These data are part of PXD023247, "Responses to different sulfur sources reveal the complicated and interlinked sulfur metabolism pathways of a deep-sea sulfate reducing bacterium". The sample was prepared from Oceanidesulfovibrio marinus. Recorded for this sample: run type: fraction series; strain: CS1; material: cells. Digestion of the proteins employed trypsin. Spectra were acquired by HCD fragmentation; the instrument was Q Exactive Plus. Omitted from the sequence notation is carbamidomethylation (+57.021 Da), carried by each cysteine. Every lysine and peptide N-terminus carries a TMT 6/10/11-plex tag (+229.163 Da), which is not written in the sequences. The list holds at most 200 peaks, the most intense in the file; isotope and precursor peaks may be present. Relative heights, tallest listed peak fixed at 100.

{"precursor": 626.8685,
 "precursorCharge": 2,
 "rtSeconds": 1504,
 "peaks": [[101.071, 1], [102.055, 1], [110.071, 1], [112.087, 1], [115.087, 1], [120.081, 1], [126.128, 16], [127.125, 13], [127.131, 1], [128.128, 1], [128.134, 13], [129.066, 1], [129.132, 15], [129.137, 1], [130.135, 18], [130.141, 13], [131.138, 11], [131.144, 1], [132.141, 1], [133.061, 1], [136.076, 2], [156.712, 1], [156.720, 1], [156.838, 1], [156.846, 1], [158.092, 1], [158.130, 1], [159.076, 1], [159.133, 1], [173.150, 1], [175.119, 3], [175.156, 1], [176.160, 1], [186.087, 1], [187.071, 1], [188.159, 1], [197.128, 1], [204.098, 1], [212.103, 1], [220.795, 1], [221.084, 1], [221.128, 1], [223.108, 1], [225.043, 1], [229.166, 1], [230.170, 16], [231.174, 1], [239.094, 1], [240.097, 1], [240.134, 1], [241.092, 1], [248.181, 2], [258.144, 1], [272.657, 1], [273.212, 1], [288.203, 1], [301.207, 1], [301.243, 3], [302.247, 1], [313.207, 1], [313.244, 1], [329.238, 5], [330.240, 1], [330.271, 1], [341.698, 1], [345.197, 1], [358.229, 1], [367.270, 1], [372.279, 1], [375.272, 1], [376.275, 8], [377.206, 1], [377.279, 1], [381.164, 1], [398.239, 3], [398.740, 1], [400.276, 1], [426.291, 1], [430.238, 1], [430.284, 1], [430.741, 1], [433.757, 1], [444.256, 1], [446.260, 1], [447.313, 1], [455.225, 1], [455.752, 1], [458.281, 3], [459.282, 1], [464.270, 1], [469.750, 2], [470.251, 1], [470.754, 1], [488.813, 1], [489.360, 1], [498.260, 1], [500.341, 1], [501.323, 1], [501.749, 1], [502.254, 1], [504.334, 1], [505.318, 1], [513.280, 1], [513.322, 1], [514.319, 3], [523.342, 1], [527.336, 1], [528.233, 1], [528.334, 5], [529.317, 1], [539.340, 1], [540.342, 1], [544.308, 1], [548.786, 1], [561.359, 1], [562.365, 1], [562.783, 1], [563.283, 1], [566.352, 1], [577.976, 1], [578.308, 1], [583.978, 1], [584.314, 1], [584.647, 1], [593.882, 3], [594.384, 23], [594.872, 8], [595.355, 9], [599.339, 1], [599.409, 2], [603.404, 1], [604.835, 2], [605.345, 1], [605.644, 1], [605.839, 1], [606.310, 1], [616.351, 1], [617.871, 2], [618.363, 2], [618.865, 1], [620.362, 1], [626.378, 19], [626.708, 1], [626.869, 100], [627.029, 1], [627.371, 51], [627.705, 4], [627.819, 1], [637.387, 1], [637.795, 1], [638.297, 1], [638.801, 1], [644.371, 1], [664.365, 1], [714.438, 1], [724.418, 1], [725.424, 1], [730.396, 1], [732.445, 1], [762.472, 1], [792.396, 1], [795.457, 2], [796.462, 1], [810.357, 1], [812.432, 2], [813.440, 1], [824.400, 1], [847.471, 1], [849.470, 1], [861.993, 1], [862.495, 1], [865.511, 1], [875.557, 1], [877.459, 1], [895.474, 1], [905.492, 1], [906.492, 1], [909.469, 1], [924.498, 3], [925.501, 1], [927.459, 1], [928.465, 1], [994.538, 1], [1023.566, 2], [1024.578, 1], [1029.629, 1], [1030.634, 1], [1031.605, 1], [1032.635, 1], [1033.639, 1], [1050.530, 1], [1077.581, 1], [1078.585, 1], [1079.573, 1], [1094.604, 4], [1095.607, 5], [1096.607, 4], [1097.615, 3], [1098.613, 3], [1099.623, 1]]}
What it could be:
- VEASNFK	confident, 99%
Theoretical neutral mass: 1251.7229 Da
Mass error: -0.3 ppm
Bonds covered: 6 of 6
Neutral mass: 1251.722 Da
Termini: one end was not made by the enzyme
Stretches of unproven order: none
Peak assignments: 102.055 = E immonium; 120.081 = F immonium; 126.128 = reporter; 127.125 = reporter; 127.131 = reporter; 128.128 = reporter; 128.134 = reporter; 129.132 = reporter; 129.137 = reporter; 130.135 = reporter; 130.141 = reporter; 131.138 = reporter; 131.144 = reporter; 132.141 = reporter 13C; 230.170 = cleaved tag; 231.174 = cleaved tag 13C; 301.243 = a1; 302.247 = a1 13C; 329.238 = b1; 330.240 = b1 13C; 376.275 = y1; 377.279 = y1 13C; 430.284 = a2; 458.281 = b2; 459.282 = b2 13C; 501.323 = a3; 523.342 = y2; 529.317 = b3; 616.351 = b4; 620.362 = y3-NH3; 626.869 = precursor++; 627.371 = precursor++ 13C; 637.387 = y3; 724.418 = y4; 725.424 = y4 13C; 730.396 = b5; 795.457 = y5; 796.462 = y5 13C; 849.470 = a6; 877.459 = b6; 924.498 = y6; 925.501 = y6 13C